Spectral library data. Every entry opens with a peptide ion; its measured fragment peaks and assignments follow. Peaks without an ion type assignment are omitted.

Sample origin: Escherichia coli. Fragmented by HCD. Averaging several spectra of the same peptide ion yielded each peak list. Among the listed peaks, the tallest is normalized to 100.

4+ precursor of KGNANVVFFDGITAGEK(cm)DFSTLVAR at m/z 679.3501
(186.1234 22) = b2
(246.1560 25) = y2
(320.1239 30) = internal FDG
(345.2242 34) = y3
(458.3087 22) = y4
(485.2466 25) = b5
(559.3565 28) = y5
(584.3151 88) = b6
(646.3884 49) = y6
(683.3829 95) = b7
(793.4570 65) = y7
(830.4510 73) = b8
(831.4440 42) = b8 isotope
(908.4830 100) = y8
(1149.5682 51) = b11
Match probability: 99%

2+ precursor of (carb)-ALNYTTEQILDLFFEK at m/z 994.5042
(147.1137 22) = y1
(200.1406 13) = a2
(228.1356 100) = b2
(250.1199 20) = internal NY-CO
(258.1462 15) = y2-H2O
(276.1574 19) = y2
(278.1151 15) = internal NY
(342.1778 67) = b3
(376.1887 9) = internal DLF
(423.2262 51) = y3
(505.2432 46) = b4
(570.2954 48) = y4
(606.2914 13) = b5
(683.3813 41) = y5
(689.3276 10) = b6-H2O
(798.4077 41) = y6
(818.3665 12) = b7-H2O
(911.4921 45) = y7
(1024.5769 27) = y8
(1077.5284 12) = b9
(1135.6115 15) = y9-NH3
(1152.6360 23) = y9
(1281.6790 25) = y10
(1382.7273 40) = y11
(1483.7773 50) = y12
(1646.8408 15) = y13
Match probability: 99%

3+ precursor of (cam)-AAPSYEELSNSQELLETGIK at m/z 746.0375
(157.0989 6) = internal PS-CO
(172.1095 100) = a2
(185.0936 10) = internal PS
(200.1049 38) = b2
(202.0838 8) = internal SN
(215.1408 5) = internal EL-CO
(216.0997 6) = internal SQ
(243.1362 6) = internal EL
(293.1159 6) = internal YE
(317.2208 12) = y3
(330.1473 13) = internal NSQ
(348.1581 9) = internal PSY
(418.2694 29) = y4
(422.1580 8) = internal YEE
(459.1895 5) = internal NSQE
(477.2028 22) = internal PSYE
(547.3150 26) = y5
(606.2459 32) = internal PSYEE
(660.3986 31) = y6
(719.3290 16) = internal PSYEEL
(773.4847 26) = y7
(805.3406 11) = b7
(806.3550 11) = b7 isotope
(902.5289 26) = y8
(1013.5695 6) = y9-NH3
(1030.5836 9) = y9
(1117.6232 14) = y10
(1231.6646 7) = y11
(1301.6765 6) = y12-NH3
(1318.6938 11) = y12
Match probability: 98%

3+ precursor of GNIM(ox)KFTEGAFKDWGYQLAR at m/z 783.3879
(136.0754 15) = Y immonium
(175.1186 20) = y1
(221.1279 47) = internal FT-CO
(231.1144 20) = internal FT-H2O
(246.1558 9) = y2
(249.1228 24) = internal FT
(258.1075 9) = internal EGA
(288.1184 6) = internal TEG
(359.2387 10) = y3
(487.2979 17) = y4
(568.7947 16) = y9++
(642.3309 17) = y10++
(650.3620 8) = y5
(677.8482 7) = y11++
(678.3501 7) = y11++ isotope
(706.3578 42) = y12++
(761.8746 22) = y13-H2O++
(770.8796 52) = y13++
(885.9341 6) = y15-H2O++
(886.4355 8) = y15-H2O++ isotope
(893.4605 44) = y7
(894.9363 62) = y15++
(895.4373 100) = y15++ isotope
(1008.4867 60) = y8
(1136.5824 26) = y9
(1283.6510 16) = y10
(1411.7141 5) = y12
Match probability: 99%